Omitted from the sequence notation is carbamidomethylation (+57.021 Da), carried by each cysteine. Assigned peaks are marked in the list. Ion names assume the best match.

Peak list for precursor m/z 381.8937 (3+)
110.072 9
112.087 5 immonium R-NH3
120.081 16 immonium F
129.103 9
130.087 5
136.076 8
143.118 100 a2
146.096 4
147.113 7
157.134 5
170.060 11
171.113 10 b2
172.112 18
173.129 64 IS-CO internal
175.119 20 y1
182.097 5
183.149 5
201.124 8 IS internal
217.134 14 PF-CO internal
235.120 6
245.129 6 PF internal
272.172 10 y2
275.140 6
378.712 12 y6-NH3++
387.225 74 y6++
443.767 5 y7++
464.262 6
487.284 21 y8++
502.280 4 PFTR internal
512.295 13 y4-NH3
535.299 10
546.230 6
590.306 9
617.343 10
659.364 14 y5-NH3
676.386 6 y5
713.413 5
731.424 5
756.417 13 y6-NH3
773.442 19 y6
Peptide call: GISLPFTRPR
Reliability: 99%
Chemical formula: C52H86N16O13
Calculated mass: 1142.6560 Da
Error: +2.8 ppm
Share of listed intensity explained: 74%
From protein: Extragenic suppressor of kinetochore protein 1 (NCU15835, V5IMC7)
Position in protein: 86-95
Residues whose order the peaks leave open: G1-I2, F6-R8

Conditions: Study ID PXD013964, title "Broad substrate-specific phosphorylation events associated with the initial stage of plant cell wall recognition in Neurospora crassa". The sample under study is from Neurospora crassa. Recorded for this sample: strain: FGSC 2489; genotype: wild type; medium: Vogel's salts, pre-grown on 2% sucrose; treatment: D-galacturonic acid + L-rhamnose; dose: 1 mM each; time: 2 minute. Digest: trypsin. Acquisition was done on Q Exactive.